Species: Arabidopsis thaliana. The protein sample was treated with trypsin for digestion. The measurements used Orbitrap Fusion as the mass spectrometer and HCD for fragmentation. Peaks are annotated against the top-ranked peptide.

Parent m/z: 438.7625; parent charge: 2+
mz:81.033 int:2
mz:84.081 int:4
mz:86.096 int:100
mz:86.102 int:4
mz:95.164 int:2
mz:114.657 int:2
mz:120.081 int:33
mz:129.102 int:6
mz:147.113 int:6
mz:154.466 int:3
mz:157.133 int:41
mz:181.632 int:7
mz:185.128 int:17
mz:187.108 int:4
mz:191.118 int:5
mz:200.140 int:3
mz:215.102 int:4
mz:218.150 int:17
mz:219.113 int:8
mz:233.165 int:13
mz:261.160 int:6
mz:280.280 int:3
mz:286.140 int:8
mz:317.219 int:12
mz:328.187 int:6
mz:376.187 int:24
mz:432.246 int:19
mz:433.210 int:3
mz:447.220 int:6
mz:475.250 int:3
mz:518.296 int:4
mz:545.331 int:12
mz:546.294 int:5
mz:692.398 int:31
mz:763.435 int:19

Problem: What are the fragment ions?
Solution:
  147.113 y1 +K
  218.150 y2 +A
  317.219 y3 +V
  432.246 y4 +D
  545.331 y5 +I
  692.398 y6 +F
  763.435 y7 +A
  185.128 b2 +LA
  129.102 y1-H2O
  200.140 y2-H2O
  157.133 a2
  187.108 internal DV-CO
  191.118 internal AF-CO
  215.102 internal DV
  219.113 internal AF
  233.165 internal FI-CO
  261.160 internal FI
  286.140 internal DVA
  328.187 internal IDV
  376.187 internal FID
  84.081 K-NH3 immonium
  86.096 L/I immonium
  120.081 F immonium

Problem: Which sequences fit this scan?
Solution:
1) LAFIDVAK	99%

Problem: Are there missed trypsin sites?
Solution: The peptide contains none.

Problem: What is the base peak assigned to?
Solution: You are looking at L/I immonium at m/z 86.096, which corresponds to the immonium ion of leucine or isoleucine.